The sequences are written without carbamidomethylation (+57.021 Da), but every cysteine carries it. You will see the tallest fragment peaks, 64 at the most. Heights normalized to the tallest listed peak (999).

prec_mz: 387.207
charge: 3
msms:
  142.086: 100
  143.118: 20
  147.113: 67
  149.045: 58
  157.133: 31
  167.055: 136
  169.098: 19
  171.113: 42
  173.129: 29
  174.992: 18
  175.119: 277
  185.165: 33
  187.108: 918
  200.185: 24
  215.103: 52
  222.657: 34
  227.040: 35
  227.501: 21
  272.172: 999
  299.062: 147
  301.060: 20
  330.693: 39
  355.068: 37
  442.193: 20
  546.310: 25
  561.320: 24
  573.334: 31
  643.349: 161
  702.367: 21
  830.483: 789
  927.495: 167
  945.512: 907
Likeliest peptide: DVDGLSELRR 0.75; none of these 0.25
Precursor neutral mass: 1158.599 Da
Ion assignments: 175.119 [y1]; 222.657 [y3++]; 330.693 [y5++]; 830.483 [y7]; 945.512 [y8]; 215.103 [b2]; 643.349 [y5-NH3]; 927.495 [y8-H2O]; 187.108 [a2]; 143.118 [int. GL-CO]; 171.113 [int. GL]

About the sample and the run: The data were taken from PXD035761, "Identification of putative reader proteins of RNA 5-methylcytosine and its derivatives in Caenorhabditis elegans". Sample origin: Caenorhabditis elegans. Recorded for this sample: material: whole worm lysate, RNA bait pulldown; time: gravid adult; medium: NGM plates with E. coli HB101. Protease for the digest: trypsin. Recorded on Q Exactive. Processing: isotope clusters collapsed and converted to charge 1; other peaks left as measured.